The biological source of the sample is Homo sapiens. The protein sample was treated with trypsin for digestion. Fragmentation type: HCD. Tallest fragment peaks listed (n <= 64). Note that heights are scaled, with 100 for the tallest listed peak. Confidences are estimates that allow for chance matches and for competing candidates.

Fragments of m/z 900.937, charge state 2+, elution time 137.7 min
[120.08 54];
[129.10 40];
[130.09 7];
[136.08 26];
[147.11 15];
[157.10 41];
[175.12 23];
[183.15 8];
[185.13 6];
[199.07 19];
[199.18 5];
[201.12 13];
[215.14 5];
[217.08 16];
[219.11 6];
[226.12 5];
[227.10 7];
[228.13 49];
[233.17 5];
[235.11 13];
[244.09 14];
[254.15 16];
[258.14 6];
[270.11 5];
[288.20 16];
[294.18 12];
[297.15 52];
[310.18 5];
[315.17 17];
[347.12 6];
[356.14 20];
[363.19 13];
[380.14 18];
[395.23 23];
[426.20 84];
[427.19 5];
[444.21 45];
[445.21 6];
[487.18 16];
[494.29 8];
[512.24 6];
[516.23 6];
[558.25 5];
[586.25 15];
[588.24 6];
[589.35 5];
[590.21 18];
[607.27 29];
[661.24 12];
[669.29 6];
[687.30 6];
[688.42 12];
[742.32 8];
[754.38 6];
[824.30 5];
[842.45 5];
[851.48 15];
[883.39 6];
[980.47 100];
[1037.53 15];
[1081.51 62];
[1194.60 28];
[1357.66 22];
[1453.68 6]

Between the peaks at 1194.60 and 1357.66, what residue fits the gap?
Difference 163.06, in line with tyrosine (Y) (residue mass 163.06).

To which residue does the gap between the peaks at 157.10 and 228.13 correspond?
Difference 71.03, in line with alanine (A) (residue mass 71.04).

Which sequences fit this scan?
* (carb)-LASEYLTPEEMVTFK | very strong, 99%

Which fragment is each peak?
- y1, 147.11
- y2, 294.18
- y3, 395.23
- y4, 494.29
- y6, 754.38
- y8, 980.47
- y9, 1081.51
- y10, 1194.60
- y11, 1357.66
- b1, 157.10
- b2, 228.13
- b3, 315.17
- b4, 444.21
- b5, 607.27
- y1-NH3, 130.09
- b3-H2O, 297.15
- b4-H2O, 426.20
- a1, 129.10
- internal-SE-H2O, 199.07
- internal-VT, 201.12
- internal-LT, 215.14
- internal-SE, 217.08
- internal-PE, 227.10
- internal-PEE, 356.14
- internal-SEY, 380.14
- internal-PEEM, 487.18
- internal-PEEMV, 586.25
- internal-PEEMVT, 687.30
- imm F, 120.08
- imm Y, 136.08

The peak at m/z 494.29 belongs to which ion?
That's y4 at m/z 494.29, in other words the last 4 residues (VTFK), charge 1+.

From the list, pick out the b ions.
b1, b2, b3, b4 and b5.